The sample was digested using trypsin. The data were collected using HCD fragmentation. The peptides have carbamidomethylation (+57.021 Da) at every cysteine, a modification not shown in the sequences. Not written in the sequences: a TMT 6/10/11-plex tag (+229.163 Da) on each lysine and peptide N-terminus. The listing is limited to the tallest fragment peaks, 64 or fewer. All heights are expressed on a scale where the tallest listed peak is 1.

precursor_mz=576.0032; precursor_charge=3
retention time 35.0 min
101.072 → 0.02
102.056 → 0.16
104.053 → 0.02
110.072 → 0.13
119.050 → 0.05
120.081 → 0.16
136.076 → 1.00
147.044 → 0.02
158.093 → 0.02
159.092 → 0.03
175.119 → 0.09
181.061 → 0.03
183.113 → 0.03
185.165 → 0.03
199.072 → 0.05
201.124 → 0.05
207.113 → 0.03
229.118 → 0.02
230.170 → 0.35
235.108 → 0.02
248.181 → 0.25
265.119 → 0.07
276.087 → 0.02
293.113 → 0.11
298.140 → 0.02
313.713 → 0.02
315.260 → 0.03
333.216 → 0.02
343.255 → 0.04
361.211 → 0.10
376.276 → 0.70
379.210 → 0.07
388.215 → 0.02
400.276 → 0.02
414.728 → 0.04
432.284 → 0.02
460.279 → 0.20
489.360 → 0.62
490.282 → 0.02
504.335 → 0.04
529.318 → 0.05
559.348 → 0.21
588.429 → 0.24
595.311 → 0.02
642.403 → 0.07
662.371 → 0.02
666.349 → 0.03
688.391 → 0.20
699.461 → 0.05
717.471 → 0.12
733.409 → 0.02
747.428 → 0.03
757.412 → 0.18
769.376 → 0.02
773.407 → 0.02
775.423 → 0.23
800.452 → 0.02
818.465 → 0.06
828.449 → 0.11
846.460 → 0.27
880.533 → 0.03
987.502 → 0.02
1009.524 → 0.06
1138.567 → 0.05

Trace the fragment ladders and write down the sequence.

Precursor (3+) at m/z 576.0032: neutral mass 1724.988 Da.

y ions in order from the C-terminus, measured from water plus a proton (19.018):
y1 376.276: +357.258 = K(+229.16)
y2 489.360: +113.084 = L/I
y3 588.429: +99.069 = V
y4 717.471: +129.042 = E
y5 880.533: +163.062 = Y
From the last y ion to the intact peptide (MH+): 845.46 = a gap, left open

b ions, from the N-terminus, starting at a proton (1.007):
b1 361.211: +360.204 = M with the terminal +229.16
b2 460.279: +99.068 = V
b3 559.348: +99.069 = V
b4 688.391: +129.043 = E
b5 775.423: +87.032 = S
b6 846.460: +71.037 = A
b7 1009.524: +163.064 = Y
b8 1138.567: +129.043 = E
Last b -> MH+ - H2O (whole peptide): 569.42 = a gap, left open

Sequence matched: MVVESAYEVIK (theoretical mass 1724.979 Da). The mass differences alone cannot distinguish L from I.

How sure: very strong, 99%
Peak labels: 376.276 y1+ | 489.360 y2+ | 588.429 y3+ | 717.471 y4+ | 880.533 y5+ | 361.211 b1+ | 460.279 b2+ | 559.348 b3+ | 688.391 b4+ | 775.423 b5+ | 846.460 b6+ | 1009.524 b7+ | 1138.567 b8+ | 699.461 y4-H2O+ | 757.412 b5-H2O+ | 828.449 b6-H2O+ | 333.216 a1+ | 432.284 a2+ | 747.428 a5+ | 818.465 a6+ | 201.124 internal-VE-CO | 207.113 internal-AY-CO | 229.118 internal-VE | 235.108 internal-AY | 265.119 internal-YE-CO | 293.113 internal-YE | 102.056 imm(E) | 104.053 imm(M) | 136.076 imm(Y) | 230.170 intact tag